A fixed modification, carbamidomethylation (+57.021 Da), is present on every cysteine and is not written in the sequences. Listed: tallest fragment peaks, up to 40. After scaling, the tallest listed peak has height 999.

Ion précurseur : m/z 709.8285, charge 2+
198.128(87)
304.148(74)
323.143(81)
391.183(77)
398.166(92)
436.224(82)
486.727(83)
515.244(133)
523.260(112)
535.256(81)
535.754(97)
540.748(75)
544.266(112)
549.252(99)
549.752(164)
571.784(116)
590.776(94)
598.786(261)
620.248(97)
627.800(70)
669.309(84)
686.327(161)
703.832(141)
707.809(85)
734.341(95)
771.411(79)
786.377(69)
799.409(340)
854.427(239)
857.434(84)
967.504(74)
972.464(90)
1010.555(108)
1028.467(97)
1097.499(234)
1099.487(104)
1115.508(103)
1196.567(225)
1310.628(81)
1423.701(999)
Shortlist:
  ANHLSYLGDGSVGE 99%
PTMs: none
Formula: C60H91N17O23
Precursor mass error: -3.5 ppm
Explained intensity: 44%
Cleavages seen: 7 of 13
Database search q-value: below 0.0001
Peptide ends: one end was not made by the enzyme
Order not shown by the fragments: A1-H3, G8-G10, V12-E14
Labelled peaks:
198.128(87) "?"
304.148(74) "y3"
323.143(81) "b3"
391.183(77) "y4"
398.166(92) "?"
436.224(82) "b4"
486.727(83) "?"
515.244(133) "?"
523.260(112) "b5"
535.256(81) "?"
535.754(97) "?"
540.748(75) "?"
544.266(112) "?"
549.252(99) "b11-H2O(2+)"
549.752(164) "b11-NH3(2+)"
571.784(116) "?"
590.776(94) "?"
598.786(261) "b12-H2O(2+)"
620.248(97) "y7"
627.800(70) "b13-NH3(2+)"
669.309(84) "b6-NH3"
686.327(161) "b6"
703.832(141) "?"
707.809(85) "?"
734.341(95) "?"
771.411(79) "a7"
786.377(69) "?"
799.409(340) "b7"
854.427(239) "?"
857.434(84) "?"
967.504(74) "?"
972.464(90) "?"
1010.555(108) "?"
1028.467(97) "b10"
1097.499(234) "b11-H2O"
1099.487(104) "?"
1115.508(103) "b11"
1196.567(225) "b12-H2O"
1310.628(81) "?"
1423.701(999) "?"

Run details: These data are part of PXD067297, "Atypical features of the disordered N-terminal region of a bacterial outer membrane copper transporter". Species of origin: Caulobacter vibrioides NA1000. Sample conditions: strain: NA1000; medium: PYE. The digestion used trypsin. MS instrument: timsTOF Pro.